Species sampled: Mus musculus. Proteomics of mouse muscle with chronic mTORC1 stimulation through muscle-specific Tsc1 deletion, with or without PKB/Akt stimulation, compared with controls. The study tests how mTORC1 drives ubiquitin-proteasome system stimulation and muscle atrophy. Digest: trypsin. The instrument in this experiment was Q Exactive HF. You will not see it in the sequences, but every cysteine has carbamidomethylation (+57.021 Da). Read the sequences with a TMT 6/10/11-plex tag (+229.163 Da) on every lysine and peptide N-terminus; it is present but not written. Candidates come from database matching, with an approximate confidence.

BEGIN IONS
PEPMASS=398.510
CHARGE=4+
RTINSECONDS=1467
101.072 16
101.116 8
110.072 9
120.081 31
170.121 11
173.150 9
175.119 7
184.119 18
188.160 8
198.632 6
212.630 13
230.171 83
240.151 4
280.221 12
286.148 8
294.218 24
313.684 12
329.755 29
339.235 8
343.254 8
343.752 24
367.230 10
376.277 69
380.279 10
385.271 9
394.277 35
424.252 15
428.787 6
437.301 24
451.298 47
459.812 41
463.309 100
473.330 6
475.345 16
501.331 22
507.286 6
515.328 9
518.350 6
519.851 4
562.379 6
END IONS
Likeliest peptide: KVTNQVSK, probability 0.85 / KVSQQVSK, probability 0.15
The evidence is split between these peptides.
PTMs: only the fixed ones | Chemical formula: C62[13C]12H130N15[15N]3O19 | Matched intensity: 54% | Bond coverage: 7 of 7 | Order not fixed by the main ion series: none
Fragment assignments (best match):
y1: 376.277
y2: 463.309
y3: 562.379
b1^2: 294.218
b2^2: 343.752
b3^2: 394.277
b4^2: 451.298
b5^2: 515.328
b3-H2O^2: 385.271
immonium Q: 101.072
tag ion: 230.171